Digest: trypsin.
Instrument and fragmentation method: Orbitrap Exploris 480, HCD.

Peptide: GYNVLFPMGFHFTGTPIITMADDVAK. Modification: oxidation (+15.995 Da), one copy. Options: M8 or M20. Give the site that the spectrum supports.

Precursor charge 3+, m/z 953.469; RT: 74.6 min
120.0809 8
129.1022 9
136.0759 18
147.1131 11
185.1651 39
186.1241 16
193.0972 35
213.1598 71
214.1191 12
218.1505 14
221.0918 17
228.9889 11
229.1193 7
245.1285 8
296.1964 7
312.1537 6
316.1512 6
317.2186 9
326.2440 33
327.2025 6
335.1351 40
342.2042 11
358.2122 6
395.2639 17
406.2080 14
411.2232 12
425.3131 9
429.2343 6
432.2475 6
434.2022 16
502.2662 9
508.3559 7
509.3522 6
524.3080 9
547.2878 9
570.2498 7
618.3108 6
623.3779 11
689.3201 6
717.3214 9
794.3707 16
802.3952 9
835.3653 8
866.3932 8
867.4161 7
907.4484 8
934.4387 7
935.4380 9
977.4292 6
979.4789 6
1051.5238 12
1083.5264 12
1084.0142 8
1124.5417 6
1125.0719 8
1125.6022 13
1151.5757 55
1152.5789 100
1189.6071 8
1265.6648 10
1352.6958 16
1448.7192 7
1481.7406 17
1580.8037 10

y8 at 866.3932, y11 at 1189.6071 and y14 at 1448.7192 can be matched with the modification on M20, but not with it on M8. GYNVLFPMGFHFTGTPIITM[Oxidation]ADDVAK, modified at M20.

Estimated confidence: 99%
Labelled peaks:
immonium F	120.0809
y1-H2O	129.1022
immonium Y	136.0759
y1	147.1131
a2	193.0972
y2	218.1505
b2	221.0918
y3	317.2186
NVL internal	327.2025
b3	335.1351
LFP internal	358.2122
a4	406.2080
y4	432.2475
b4	434.2022
b5	547.2878
PMGFH internal	570.2498
y6	618.3108
PMGFHF internal	717.3214
y8-CH4SO	802.3952
y8	866.3932
b9	979.4789
y11	1189.6071
y14	1448.7192
Likely also present: LVIVESLPFISC[Carbamidomethyl]TEVAK, 2+, precursor 953.02. Ions: b2 213.1598, b3 326.2440, b4 425.3131, y7 794.3707, y10 1151.5757